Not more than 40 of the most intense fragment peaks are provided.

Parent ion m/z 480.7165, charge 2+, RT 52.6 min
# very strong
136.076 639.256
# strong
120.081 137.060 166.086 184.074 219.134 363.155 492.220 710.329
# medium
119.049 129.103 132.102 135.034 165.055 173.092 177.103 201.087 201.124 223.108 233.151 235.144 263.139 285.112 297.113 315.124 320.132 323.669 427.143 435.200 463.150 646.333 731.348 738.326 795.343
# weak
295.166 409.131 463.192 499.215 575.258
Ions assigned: y1 (166.086) | y2 (223.108) | b3 (435.200) | b4 (492.220) | b5 (639.256) | b5++ (320.132) | b6 (738.326) | b7 (795.343) | b5-CH4SO (575.258) | b7-CH4SO (731.348) | a6 (710.329) | imm F (120.081) | imm Y (136.076)
First choice: RYDGM(ox)VGF (0.99)
Elemental formula: C42H61N11O13S
Mass error: +1.4 ppm
Share of listed intensity explained: 49%
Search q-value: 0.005
Protein: Heterogeneous nuclear ribonucleoprotein K (HNRNPK, P61978)
Residues: 332-339
Organism: Homo sapiens
Observed mass: 959.418 Da

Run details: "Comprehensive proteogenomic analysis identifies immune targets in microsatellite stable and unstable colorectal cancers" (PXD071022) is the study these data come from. Origin (species): Homo sapiens. Sample details: material: primary tumor tissue (sigmoid colon); clinical group: colon adenocarcinoma; extract: HLA class I peptides (W6/32 immunoprecipitation). Data were acquired on peptides that had not been treated with a protease. Instrument | Orbitrap Ascend.